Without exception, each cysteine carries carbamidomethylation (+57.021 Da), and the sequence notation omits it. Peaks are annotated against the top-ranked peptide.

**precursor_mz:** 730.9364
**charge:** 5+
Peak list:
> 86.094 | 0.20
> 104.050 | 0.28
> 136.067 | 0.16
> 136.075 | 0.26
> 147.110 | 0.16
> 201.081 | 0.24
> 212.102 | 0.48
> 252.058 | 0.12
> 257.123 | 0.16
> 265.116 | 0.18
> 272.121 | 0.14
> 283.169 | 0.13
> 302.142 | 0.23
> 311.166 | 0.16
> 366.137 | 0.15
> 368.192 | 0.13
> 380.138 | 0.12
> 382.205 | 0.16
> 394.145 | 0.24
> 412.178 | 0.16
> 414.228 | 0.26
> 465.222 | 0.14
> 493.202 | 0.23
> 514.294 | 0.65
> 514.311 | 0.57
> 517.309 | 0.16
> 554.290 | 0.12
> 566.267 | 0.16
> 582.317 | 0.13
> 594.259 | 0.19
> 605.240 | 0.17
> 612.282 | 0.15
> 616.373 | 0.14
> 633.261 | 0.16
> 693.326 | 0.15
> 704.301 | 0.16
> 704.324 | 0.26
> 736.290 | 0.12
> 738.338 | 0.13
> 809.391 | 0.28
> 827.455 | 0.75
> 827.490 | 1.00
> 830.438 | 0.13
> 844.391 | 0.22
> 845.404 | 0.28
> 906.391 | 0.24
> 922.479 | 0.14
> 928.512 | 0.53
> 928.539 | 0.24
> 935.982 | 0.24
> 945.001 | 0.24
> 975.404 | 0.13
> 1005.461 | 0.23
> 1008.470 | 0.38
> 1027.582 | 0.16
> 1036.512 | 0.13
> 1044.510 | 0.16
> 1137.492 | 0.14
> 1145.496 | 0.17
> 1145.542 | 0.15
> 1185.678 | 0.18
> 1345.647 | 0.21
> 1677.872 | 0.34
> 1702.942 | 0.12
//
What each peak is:
y1: 147.110
y5: 514.294
y8: 845.404
y9: 1008.470
y10: 1137.492
b2: 201.081
y6-NH3: 612.282
b5-H2O: 594.259
b6-H2O: 693.326
imm. L/I: 86.094
imm. Y: 136.075
Candidate: AETYFVALDDTGHVINSGYQTCAEYDTDPQAAK [0.60]; something unlisted [0.40]
Observed mass: 3649.646 Da

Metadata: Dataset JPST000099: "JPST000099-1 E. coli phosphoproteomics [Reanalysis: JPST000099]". The sample was sourced from Escherichia coli. Experimental condition: extract: phosphopeptide enrichment. The peptides come from proteins digested with trypsin. MS/MS acquired on TripleTOF 5600.